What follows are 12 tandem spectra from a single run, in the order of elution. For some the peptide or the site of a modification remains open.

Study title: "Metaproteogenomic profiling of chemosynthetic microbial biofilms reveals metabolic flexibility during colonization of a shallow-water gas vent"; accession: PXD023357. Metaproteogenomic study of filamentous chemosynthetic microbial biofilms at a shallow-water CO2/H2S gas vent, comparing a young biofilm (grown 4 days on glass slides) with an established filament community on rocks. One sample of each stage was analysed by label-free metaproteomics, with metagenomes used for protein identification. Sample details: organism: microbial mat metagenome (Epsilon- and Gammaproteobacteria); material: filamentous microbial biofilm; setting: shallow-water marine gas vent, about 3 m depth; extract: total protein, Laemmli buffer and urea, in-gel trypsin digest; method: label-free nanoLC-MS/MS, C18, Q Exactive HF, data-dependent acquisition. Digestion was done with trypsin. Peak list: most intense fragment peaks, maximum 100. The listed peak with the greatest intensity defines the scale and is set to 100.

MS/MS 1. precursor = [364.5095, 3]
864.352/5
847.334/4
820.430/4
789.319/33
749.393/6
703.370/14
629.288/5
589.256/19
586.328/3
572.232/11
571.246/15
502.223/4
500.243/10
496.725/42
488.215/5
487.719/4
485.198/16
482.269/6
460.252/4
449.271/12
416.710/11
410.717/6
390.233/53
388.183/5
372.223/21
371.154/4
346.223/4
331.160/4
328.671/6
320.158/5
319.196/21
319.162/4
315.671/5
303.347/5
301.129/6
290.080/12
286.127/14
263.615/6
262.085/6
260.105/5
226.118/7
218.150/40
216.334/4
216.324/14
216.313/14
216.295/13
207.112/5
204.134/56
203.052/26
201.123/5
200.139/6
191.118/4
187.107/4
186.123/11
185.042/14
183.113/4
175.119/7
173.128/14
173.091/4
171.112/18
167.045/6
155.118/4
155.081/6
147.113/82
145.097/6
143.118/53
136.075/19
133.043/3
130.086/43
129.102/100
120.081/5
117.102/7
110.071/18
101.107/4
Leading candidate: VC[Carbamidomethyl]EVREDGK 95%
Intensity explained: 38%; Bonds covered: 7 of 8; Measured neutral mass: 1090.507 Da
Identified fragments: 101.107 imm(K); 129.102 y1-H2O; 130.086 y1-NH3; 133.043 imm(C(cam)); 147.113 y1; 186.123 y2-H2O; 187.107 y2-NH3; 204.134 y2; 260.105 b2; 319.162 y3; 416.710 y7++; 487.719 y8-H2O++; 488.215 b4; 496.725 y8++; 500.243 internal-VRED; 703.370 y6

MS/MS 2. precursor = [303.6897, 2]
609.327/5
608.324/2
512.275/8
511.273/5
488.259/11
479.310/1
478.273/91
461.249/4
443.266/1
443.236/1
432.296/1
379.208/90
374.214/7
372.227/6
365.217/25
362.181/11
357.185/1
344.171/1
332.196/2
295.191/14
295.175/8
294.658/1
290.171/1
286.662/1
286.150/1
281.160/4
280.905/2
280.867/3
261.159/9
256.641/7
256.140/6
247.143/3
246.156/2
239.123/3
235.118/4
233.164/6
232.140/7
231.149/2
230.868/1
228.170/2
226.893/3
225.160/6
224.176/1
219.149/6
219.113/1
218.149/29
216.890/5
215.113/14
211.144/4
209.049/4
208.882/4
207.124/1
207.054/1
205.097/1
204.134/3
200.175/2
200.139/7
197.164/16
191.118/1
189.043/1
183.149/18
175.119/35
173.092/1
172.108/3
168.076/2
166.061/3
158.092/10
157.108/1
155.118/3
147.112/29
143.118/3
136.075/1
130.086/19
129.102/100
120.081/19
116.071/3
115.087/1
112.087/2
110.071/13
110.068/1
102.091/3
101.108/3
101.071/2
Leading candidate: unassigned
Measured neutral mass: 605.365 Da

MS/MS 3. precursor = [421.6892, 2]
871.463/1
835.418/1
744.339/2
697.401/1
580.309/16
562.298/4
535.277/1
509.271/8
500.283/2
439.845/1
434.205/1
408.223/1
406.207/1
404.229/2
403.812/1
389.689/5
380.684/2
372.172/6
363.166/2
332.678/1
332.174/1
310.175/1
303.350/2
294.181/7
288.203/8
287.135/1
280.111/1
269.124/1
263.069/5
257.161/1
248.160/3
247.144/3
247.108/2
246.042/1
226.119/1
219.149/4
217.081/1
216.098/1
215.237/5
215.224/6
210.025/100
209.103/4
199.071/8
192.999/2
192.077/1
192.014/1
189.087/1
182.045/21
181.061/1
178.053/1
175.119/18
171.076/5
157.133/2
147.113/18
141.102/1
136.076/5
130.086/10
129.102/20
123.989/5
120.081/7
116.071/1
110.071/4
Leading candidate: DM[Oxidation]ATNFK 90%
Intensity explained: 32%; Bonds covered: 5 of 6; Measured neutral mass: 841.364 Da
Identified fragments: 120.081 imm(F); 129.102 y1-H2O; 130.086 y1-NH3; 147.113 y1; 199.071 b2-CH4SO; 263.069 b2; 269.124 internal-ATN-H2O; 287.135 internal-ATN; 294.181 y2; 363.166 internal-TNF; 389.689 p-CH4SO++; 408.223 y3; 434.205 internal-ATNF; 509.271 y4; 562.298 y5-H2O; 580.309 y5

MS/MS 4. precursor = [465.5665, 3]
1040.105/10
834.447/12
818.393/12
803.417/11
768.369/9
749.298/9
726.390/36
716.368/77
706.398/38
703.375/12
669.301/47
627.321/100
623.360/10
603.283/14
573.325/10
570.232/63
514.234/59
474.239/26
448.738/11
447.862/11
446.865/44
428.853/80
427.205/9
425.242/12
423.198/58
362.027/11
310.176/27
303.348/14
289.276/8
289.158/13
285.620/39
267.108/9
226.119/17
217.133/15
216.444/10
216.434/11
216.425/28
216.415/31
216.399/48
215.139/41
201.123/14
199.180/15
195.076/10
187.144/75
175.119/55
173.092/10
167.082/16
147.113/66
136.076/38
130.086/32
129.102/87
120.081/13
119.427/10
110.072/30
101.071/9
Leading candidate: HEGVM[Oxidation]VVISHDR 99%
Intensity explained: 32%; Bonds covered: 8 of 11; Measured neutral mass: 1393.678 Da
Identified fragments: 110.072 imm(H); 175.119 y1; 267.108 b2; 285.620 b5++; 423.198 b4; 427.205 y3; 514.234 y4; 570.232 b5; 627.321 y5; 669.301 b6; 726.390 y6; 768.369 b7

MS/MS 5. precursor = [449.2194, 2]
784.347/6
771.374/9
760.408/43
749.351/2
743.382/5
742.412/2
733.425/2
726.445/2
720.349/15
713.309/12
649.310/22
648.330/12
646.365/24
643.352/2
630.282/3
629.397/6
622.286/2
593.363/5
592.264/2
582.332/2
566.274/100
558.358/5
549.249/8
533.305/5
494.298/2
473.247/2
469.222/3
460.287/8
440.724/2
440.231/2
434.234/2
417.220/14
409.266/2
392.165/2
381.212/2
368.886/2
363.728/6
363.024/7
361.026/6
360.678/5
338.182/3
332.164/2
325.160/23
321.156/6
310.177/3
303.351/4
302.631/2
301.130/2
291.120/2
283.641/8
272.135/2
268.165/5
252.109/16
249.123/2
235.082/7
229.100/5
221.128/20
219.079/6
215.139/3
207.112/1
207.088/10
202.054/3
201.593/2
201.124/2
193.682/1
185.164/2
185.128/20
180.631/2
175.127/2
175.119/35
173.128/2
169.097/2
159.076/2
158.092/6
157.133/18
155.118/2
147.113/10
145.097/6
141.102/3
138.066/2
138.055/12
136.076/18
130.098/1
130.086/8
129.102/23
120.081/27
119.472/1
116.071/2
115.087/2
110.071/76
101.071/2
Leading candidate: LAM[Oxidation]PMYR 95%
Intensity explained: 38%; Bonds covered: 6 of 6; Measured neutral mass: 896.424 Da
Identified fragments: 136.076 imm(Y); 157.133 a2; 158.092 y1-NH3; 175.119 y1; 185.128 b2; 268.165 b3-CH4SO; 283.641 y4++; 321.156 y2-NH3; 332.164 b3; 338.182 y2; 392.165 internal-PMY; 417.220 p-CH4SO++; 469.222 y3; 549.249 y4-NH3; 566.274 y4; 649.310 y5-CH4SO; 713.309 y5; 720.349 y6-CH4SO; 784.347 y6

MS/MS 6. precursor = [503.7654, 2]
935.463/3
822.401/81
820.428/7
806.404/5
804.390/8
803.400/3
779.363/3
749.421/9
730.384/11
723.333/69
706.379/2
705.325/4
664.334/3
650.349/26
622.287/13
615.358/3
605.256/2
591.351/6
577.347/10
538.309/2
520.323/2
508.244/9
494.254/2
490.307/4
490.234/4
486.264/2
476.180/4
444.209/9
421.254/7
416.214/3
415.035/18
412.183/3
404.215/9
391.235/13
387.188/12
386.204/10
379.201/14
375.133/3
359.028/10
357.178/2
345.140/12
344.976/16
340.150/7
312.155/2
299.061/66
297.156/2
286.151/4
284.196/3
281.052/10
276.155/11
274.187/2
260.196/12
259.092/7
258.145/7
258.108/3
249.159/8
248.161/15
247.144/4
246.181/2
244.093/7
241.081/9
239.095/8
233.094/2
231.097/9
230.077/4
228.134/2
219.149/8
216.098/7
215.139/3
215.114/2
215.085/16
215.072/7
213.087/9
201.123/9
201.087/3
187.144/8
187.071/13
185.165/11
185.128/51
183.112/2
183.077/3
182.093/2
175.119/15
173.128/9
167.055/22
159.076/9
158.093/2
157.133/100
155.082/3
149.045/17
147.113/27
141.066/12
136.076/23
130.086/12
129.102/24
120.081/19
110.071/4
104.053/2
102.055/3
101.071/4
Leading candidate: ALVTNEMTK 99%
Intensity explained: 42%; Bonds covered: 7 of 8; Measured neutral mass: 1005.516 Da
Identified fragments: 102.055 imm(E); 104.053 imm(M); 129.102 y1-H2O; 130.086 y1-NH3; 147.113 y1; 157.133 a2; 185.128 b2; 248.161 y2; 284.196 b3; 345.140 internal-TNE; 375.133 internal-NEM; 379.201 y3; 444.209 internal-VTNE; 476.180 internal-TNEM; 490.234 y4-H2O; 508.244 y4; 605.256 y5-NH3; 622.287 y5; 705.325 y6-H2O; 723.333 y6; 804.390 y7-H2O; 822.401 y7

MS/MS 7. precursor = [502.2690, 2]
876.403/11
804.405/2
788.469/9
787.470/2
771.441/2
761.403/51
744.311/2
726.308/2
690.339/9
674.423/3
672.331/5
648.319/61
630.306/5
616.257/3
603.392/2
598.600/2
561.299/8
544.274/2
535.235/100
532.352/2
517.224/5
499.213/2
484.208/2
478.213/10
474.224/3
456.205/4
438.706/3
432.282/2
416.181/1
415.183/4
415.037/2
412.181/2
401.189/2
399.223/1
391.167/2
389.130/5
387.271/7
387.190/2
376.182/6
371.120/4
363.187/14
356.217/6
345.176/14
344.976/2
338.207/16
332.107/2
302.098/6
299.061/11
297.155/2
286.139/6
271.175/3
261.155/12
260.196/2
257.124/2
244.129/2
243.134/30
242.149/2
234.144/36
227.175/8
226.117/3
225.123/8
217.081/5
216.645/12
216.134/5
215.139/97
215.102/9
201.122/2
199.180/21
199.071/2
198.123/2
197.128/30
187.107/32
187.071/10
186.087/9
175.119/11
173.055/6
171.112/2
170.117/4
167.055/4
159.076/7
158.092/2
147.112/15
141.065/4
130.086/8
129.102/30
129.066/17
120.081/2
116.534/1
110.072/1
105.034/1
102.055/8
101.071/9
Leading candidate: EILLGDESK 98%
Intensity explained: 65%; Bonds covered: 7 of 8; Measured neutral mass: 1002.523 Da
Identified fragments: 102.055 a1; 129.102 y1-H2O; 130.086 y1-NH3; 147.112 y1; 171.112 internal-LG; 173.055 internal-GD; 199.071 internal-ES-H2O; 199.180 internal-IL-CO; 215.139 a2; 216.134 y2-H2O; 217.081 internal-ES; 225.123 b2-H2O; 227.175 internal-IL; 234.144 y2; 243.134 b2; 286.139 internal-LGD; 302.098 internal-GDE; 332.107 internal-DES; 338.207 b3-H2O; 345.176 y3-H2O; 356.217 b3; 363.187 y3; 389.130 internal-GDES; 399.223 internal-LLGD; 415.183 internal-LGDE; 478.213 y4; 517.224 y5-H2O; 535.235 y5; 630.306 y6-H2O; 648.319 y6; 761.403 y7

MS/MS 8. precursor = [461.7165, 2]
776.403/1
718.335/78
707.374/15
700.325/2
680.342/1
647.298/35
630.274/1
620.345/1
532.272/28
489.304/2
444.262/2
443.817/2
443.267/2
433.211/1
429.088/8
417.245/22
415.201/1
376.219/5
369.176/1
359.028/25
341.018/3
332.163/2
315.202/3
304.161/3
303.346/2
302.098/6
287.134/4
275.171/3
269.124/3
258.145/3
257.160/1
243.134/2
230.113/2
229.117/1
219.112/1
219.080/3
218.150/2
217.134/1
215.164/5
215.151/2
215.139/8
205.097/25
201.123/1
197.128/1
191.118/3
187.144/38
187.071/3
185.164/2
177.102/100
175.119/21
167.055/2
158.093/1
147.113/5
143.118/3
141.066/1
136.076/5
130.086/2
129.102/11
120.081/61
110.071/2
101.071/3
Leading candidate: GFADDLER 99%
Intensity explained: 70%; Bonds covered: 6 of 7; Measured neutral mass: 921.418 Da
Identified fragments: 120.081 imm(F); 158.093 y1-NH3; 175.119 y1; 177.102 a2; 187.071 internal-AD; 191.118 internal-FA-CO; 201.123 internal-DL-CO; 205.097 b2; 215.139 internal-LE-CO; 219.112 internal-FA; 229.117 internal-DL; 243.134 internal-LE; 287.134 y2-NH3; 302.098 internal-ADD; 304.161 y2; 417.245 y3; 532.272 y4; 630.274 y5-NH3; 647.298 y5; 700.325 y6-H2O; 718.335 y6

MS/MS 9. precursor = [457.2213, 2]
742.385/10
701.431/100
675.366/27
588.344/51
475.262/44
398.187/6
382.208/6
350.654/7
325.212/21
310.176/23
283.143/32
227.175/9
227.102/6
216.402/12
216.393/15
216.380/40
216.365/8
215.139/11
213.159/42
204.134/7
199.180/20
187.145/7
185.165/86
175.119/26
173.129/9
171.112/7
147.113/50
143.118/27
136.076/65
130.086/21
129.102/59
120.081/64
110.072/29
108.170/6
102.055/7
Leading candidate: no peptide assigned
Measured neutral mass: 912.428 Da

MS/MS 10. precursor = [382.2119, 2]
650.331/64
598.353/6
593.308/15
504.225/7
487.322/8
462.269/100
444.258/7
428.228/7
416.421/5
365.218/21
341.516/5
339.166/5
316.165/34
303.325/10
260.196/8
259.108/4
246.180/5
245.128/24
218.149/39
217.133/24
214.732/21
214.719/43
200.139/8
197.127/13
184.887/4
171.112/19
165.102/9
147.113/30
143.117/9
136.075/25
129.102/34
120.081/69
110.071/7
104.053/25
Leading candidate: LGMPFAK 95%
Intensity explained: 73%; Bonds covered: 6 of 6; Measured neutral mass: 762.409 Da
Identified fragments: 104.053 imm(M); 120.081 imm(F); 129.102 y1-H2O; 143.117 a2; 147.113 y1; 171.112 b2; 200.139 y2-H2O; 217.133 internal-PF-CO; 218.149 y2; 245.128 internal-PF; 316.165 internal-PFA; 365.218 y3; 444.258 y4-H2O; 462.269 y4; 593.308 y5; 650.331 y6

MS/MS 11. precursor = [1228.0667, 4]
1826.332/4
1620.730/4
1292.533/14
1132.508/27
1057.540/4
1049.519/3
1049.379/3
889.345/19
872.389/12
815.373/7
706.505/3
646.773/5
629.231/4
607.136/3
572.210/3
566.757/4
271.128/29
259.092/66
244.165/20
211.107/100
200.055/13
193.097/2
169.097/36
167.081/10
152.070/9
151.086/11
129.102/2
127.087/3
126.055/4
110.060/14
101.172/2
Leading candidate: not identified
Measured neutral mass: 4908.238 Da

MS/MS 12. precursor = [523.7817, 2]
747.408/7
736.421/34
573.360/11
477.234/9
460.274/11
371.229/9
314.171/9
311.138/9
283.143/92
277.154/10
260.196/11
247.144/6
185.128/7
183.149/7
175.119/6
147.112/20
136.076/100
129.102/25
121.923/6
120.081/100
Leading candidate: FYYLAELK 90%
Intensity explained: 93%; Bonds covered: 5 of 7; Measured neutral mass: 1045.549 Da
Identified fragments: 120.081 imm(F); 129.102 y1-H2O; 136.076 imm(Y); 147.112 y1; 185.128 internal-LA; 260.196 y2; 277.154 internal-YL; 283.143 a2; 311.138 b2; 314.171 internal-LAE; 371.229 y3-H2O; 460.274 y4; 477.234 internal-YLAE; 573.360 y5; 736.421 y6